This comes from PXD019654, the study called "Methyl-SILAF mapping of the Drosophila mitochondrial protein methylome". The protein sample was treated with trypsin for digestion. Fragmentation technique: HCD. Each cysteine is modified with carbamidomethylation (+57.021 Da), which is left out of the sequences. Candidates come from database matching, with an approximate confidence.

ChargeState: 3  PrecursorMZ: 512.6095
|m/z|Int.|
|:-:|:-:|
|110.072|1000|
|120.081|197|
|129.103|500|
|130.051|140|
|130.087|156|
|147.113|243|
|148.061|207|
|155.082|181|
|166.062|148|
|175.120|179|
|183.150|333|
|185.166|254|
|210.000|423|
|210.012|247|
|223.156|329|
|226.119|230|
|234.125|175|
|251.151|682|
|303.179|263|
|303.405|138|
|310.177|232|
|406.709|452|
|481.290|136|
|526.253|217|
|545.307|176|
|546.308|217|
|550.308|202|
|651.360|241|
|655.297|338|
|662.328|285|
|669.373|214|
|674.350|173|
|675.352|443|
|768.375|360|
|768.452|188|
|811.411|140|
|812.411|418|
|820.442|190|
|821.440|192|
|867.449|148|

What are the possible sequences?
1. LRPNSTVIESEYK - very strong

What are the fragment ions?
129.10 → y1-H2O
130.09 → y1-NH3
147.11 → y1
175.12 → b3-H2O++
310.18 → y2
481.29 → b4
526.25 → y4
550.31 → b5-H2O
651.36 → b6-H2O
655.30 → y5
669.37 → b6
768.38 → y6
867.45 → y7

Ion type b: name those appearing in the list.
b4 and b6.

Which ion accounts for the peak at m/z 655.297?
At m/z 655.297: y5, corresponding to the last 5 residues (ESEYK), charge 1+.

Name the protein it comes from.
Mitochondrial ribosomal protein L48, isoform A (mRpL48, Q9VQ35), residues 95 to 107.

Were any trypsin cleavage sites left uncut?
No.